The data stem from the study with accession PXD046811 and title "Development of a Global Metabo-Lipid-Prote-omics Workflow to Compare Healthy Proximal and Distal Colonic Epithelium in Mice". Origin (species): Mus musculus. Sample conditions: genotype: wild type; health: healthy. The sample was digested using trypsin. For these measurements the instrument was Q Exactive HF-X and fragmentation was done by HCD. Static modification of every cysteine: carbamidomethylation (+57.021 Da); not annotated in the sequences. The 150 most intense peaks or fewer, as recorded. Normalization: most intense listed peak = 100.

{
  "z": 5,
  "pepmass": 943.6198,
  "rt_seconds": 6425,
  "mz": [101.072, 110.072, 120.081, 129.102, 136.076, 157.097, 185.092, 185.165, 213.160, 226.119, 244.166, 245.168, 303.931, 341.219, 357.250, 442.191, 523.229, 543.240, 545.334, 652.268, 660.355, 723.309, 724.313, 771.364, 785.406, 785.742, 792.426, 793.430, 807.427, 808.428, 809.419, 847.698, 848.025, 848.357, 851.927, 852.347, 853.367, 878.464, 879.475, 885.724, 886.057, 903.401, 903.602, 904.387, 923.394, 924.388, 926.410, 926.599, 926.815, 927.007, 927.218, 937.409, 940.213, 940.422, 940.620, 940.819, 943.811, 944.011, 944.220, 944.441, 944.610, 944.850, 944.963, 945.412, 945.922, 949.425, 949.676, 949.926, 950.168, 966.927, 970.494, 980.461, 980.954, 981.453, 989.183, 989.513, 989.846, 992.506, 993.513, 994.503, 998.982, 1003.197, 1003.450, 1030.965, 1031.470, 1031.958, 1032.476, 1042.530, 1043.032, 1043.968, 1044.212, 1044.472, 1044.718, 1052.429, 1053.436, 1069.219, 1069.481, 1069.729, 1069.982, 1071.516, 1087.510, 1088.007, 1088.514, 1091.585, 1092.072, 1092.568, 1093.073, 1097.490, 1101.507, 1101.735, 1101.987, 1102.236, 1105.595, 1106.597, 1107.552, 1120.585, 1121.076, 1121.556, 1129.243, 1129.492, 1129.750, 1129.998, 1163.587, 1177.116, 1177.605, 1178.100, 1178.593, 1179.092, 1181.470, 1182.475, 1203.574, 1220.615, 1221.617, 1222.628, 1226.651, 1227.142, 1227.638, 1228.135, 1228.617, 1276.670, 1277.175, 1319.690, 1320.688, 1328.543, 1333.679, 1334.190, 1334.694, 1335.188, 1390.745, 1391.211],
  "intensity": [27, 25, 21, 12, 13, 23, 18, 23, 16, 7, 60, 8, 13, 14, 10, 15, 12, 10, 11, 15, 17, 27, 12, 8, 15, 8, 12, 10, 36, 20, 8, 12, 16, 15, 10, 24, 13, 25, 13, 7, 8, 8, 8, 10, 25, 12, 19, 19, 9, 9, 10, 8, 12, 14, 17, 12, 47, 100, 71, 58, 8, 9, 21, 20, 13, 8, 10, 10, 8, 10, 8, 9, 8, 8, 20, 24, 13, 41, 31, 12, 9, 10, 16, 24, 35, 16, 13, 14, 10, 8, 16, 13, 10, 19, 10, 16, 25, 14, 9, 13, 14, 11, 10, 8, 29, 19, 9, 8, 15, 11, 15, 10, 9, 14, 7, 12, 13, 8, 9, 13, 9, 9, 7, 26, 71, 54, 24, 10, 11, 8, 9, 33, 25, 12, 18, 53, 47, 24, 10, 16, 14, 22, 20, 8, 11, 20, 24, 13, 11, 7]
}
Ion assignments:
523.229: y4
652.268: y5
723.309: y6
852.347: y7
923.394: y8
1052.429: y9
1181.470: y10
1328.543: y11
1030.965: y18^2
1087.510: y19^2
185.092: b2
442.191: b4
543.240: b5
847.698: b21^3
157.097: a2
940.213: prec-17^5
101.072: immonium Q
110.072: immonium H
120.081: immonium F
136.076: immonium Y
724.313: y6 13C
940.422: prec-17^5 13C
940.620: prec-17^5 13C2
940.819: prec-17^5 13C3
1031.470: y18^2 13C
1053.436: y9 13C
1088.007: y19^2 13C
1088.514: y19^2 13C2
1182.475: y10 13C
Leading candidate: SPQETYDVYCYVDHLDGDVFHITAPSKFTFEEAEAECTSR
How sure: 0.90
Modified residues: only the fixed ones
Monoisotopic mass: 4713.0588 Da
Share of listed intensity explained: 19%
Bond coverage: 13 of 39
Protein: Versican core protein (Vcan, Q62059)
Protein's organism: Mus musculus
Neutral mass: 4713.063 Da